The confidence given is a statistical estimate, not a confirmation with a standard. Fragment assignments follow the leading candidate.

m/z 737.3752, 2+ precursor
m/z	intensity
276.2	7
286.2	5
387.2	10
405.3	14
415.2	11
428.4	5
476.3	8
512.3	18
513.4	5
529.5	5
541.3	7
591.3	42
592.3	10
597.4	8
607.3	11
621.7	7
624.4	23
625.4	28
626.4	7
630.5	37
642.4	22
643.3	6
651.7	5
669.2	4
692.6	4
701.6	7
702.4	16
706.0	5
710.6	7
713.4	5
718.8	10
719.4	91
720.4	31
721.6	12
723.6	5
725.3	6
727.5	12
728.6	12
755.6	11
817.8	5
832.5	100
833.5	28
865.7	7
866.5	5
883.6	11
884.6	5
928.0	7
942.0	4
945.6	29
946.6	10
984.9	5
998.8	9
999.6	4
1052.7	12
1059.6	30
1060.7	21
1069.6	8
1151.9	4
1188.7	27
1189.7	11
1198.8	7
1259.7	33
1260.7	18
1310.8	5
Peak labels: [(276.2, "y2"), (405.3, "y3"), (476.3, "y4"), (591.3, "y5"), (719.4, "y6"), (832.5, "y7"), (945.6, "y8"), (1059.6, "y9"), (1188.7, "y10"), (1259.7, "y11"), (630.5, "y11++"), (286.2, "b3"), (415.2, "b4"), (529.5, "b5"), (642.4, "b6"), (755.6, "b7"), (883.6, "b8"), (1069.6, "b10"), (1198.8, "b11"), (702.4, "y6-NH3"), (512.3, "b5-NH3"), (624.4, "b6-H2O"), (625.4, "b6-NH3"), (865.7, "b8-H2O"), (1052.7, "b10-NH3"), (1310.8, "b12-NH3"), (727.5, "a7"), (387.2, "y3-H2O or a4"), (728.6, "parent-H2O++"), (513.4, "b5-NH3 13C"), (592.3, "y5 13C"), (626.4, "b6-NH3 13C"), (643.3, "b6 13C"), (720.4, "y6 13C"), (833.5, "y7 13C"), (884.6, "b8 13C"), (946.6, "y8 13C"), (1060.7, "y9 13C"), (1189.7, "y10 13C"), (1260.7, "y11 13C")]
Leading candidate: TLAENLIQDAEEK (99%)
Chemical formula: C62H104N16O25 | Monoisotopic mass: 1472.7359 Da | Cleavages seen: 10 of 12 | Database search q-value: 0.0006 | Neutral mass: 1472.736 Da

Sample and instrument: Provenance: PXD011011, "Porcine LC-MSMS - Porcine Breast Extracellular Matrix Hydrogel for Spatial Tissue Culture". The origin of the sample is Sus scrofa domesticus. Proteomic characterisation of the extracellular matrix extracted from decellularised porcine breast fatty tissue, used to make hydrogels and porous scaffolds for spatial culture of human breast cells. Decellularisation with detergents (conventional method versus a modified method) was followed by protein extraction with a urea/thiourea gradient and LC-MS/MS identification. Recorded for this sample: material: decellularized breast fatty tissue extracellular matrix. Proteins were cut into peptides with trypsin. Instrument = LTQ Orbitrap Elite. Fragment m/z values are accurate only to about 0.5.